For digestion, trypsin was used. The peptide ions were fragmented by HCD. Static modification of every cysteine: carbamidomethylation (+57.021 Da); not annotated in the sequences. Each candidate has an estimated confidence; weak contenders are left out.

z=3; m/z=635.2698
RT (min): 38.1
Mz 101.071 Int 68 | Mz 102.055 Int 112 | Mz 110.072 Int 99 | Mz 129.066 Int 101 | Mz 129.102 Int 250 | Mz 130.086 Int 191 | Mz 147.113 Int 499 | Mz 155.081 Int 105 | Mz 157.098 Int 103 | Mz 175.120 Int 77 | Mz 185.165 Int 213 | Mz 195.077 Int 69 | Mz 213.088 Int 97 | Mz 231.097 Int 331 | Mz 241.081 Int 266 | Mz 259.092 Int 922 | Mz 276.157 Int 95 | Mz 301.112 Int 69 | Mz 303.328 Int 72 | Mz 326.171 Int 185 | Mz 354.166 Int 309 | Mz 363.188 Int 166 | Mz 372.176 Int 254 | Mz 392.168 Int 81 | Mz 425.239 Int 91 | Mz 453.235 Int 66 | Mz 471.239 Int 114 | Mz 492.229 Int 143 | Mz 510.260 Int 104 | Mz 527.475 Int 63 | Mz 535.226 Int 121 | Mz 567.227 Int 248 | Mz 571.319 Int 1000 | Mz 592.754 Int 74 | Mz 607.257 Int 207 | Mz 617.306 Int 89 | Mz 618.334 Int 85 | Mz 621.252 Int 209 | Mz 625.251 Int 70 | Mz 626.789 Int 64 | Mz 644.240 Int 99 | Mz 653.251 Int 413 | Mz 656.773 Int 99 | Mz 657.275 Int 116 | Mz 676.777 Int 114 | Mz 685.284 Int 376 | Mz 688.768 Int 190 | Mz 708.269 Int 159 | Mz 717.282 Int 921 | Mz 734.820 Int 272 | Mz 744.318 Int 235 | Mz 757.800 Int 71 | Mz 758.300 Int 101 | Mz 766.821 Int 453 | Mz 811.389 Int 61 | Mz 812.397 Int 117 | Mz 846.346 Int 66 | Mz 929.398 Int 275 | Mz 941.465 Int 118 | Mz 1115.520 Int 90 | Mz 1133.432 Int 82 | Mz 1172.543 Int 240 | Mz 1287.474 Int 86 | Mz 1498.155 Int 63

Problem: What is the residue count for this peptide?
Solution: A total of 18 residues.

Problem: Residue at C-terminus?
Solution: Lysine, K.

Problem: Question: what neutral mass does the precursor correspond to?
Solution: Taking the proton mass 1.00728 off the m/z and then multiplying by 3 gives 1902.788 Da.

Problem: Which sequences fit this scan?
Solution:
- EEIVGAGDGM[Oxidation]GQHDESEK [0.99]

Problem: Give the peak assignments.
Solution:
101.07  immonium Q
102.06  a(1)
110.07  immonium H
129.07  int(GA)
129.10  y(1)-H2O
130.09  y(1)-NH3
147.11  y(1)
157.10  int(VG)
231.10  a(2)
241.08  b(2)-H2O
259.09  b(2)
276.16  y(2)
301.11  int(GAGD)
354.17  b(3)-H2O
363.19  y(3)
372.18  b(3)
453.24  b(4)-H2O
471.24  b(4)
492.23  y(4)
510.26  b(5)-H2O
535.23  y(10)-CH4SO^2
567.23  y(10)^2
607.26  y(5)
621.25  y(12)-CH4SO^2
644.24  y(12)-H2O^2
653.25  y(12)^2
656.77  y(13)-CH4SO^2
657.28  y(13)-CH4SO^2 13C
685.28  y(14)-CH4SO^2
688.77  y(13)^2
708.27  y(14)-H2O^2
717.28  y(14)^2
734.82  y(15)-CH4SO^2
744.32  y(6)
757.80  y(15)-H2O^2
758.30  y(15)-NH3^2
766.82  y(15)^2
929.40  y(8)
1133.43  y(10)
1287.47  y(12)-H2O

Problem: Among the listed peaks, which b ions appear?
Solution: b2, b3 and b4.